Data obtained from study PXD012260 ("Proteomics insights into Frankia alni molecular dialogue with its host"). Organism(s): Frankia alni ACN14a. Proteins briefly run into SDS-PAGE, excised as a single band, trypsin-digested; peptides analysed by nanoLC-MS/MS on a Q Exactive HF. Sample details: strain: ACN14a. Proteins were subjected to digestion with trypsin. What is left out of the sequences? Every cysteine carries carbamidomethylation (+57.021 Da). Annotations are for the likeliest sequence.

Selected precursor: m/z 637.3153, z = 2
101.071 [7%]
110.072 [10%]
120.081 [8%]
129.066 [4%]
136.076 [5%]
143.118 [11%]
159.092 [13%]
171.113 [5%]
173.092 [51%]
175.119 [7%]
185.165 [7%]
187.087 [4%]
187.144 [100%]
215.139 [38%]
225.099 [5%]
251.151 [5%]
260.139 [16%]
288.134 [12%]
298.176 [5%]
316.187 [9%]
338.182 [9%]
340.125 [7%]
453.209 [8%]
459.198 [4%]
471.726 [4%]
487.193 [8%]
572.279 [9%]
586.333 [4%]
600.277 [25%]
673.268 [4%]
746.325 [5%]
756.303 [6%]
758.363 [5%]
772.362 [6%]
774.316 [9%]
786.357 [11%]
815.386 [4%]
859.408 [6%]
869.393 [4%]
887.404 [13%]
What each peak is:
173.092	y2 +PG
772.362	y7
215.139	b2 +TL
316.187	b3 +T
298.176	b3-H2O
187.144	a2
225.099	internal SH
251.151	internal HL
260.139	internal TW-CO
288.134	internal TW
338.182	internal SHL
340.125	internal DSH
453.209	internal DSHL
487.193	internal FDSH
110.072	H immonium
120.081	F immonium
159.092	W immonium
Candidate: TLTWFDSHLPG
Reliability: fairly confident, 90%
PTMs: none | Monoisotopic mass: 1272.6139 Da | Precursor mass error: +1.7 ppm | Matched intensity: 66% | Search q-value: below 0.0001 | Protein's organism: Frankia alni | Stretches of unproven order: T1-L2, F5-L9, P10-G11